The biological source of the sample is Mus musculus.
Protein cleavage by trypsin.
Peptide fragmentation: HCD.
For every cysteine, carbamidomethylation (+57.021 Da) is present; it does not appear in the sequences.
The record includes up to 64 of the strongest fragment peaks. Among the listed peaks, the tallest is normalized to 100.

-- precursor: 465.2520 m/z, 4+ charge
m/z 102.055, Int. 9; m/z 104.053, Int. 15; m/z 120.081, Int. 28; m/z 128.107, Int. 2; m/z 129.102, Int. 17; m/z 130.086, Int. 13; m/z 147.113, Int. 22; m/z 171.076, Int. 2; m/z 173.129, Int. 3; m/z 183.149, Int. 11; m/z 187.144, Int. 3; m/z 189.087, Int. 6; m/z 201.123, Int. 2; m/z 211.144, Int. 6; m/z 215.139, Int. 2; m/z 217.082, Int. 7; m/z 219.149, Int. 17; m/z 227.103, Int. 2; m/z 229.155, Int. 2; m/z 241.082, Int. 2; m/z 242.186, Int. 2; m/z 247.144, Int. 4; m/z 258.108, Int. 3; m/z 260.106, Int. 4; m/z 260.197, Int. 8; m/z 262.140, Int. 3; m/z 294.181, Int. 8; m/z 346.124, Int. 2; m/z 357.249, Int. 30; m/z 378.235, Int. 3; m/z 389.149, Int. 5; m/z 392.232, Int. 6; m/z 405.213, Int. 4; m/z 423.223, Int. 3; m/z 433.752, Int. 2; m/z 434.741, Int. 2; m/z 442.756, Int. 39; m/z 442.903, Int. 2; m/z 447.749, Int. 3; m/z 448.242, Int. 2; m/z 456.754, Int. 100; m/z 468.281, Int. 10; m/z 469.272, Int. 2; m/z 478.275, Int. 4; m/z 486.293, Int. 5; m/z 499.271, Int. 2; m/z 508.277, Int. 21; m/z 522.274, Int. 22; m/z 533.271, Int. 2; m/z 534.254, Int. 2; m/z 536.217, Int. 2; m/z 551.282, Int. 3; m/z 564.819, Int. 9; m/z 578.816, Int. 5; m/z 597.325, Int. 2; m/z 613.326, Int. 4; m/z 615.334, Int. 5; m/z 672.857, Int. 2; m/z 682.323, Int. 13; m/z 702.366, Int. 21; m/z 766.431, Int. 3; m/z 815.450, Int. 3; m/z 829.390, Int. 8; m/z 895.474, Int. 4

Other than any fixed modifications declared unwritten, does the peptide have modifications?
No modification to report.

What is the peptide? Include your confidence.
ATLRRGAGEMLSEEPLK
Assignment confidence: almost certain, 99%

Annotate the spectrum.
{"b9^2": 456.754, "y3": 357.249, "b10^2": 522.274, "y1": 147.113, "y6": 702.366, "y1-18": 129.102, "Imm-M": 104.053, "y1-17": 130.086, "int PL-28": 183.149, "y4-18": 468.281, "Imm-E": 102.055, "y2": 260.197, "int SE": 217.082, "int PL": 211.144, "b8^2": 392.232, "int SE-28": 189.087, "int AGEM": 389.149, "y5": 615.334, "y4": 486.293, "b11^2": 578.816, "b12-18^2": 613.326, "b9-17": 895.474, "int TL-28": 187.144, "int LS-28": 173.129, "b9-18^2": 447.749, "int AGE": 258.108, "y7": 815.450, "b8-17": 766.431, "b9-17^2": 448.242, "int EP": 227.103, "y5-18": 597.325, "int LS": 201.123, "int SEE": 346.124, "y2-18": 242.186, "int TL": 215.139}
Likely interfering peptide: VFMQEFK, 2+, precursor 464.73. Ions: b2 247.144, y2 294.181, y3 423.223, y4 551.282, y5 682.323, y6 829.390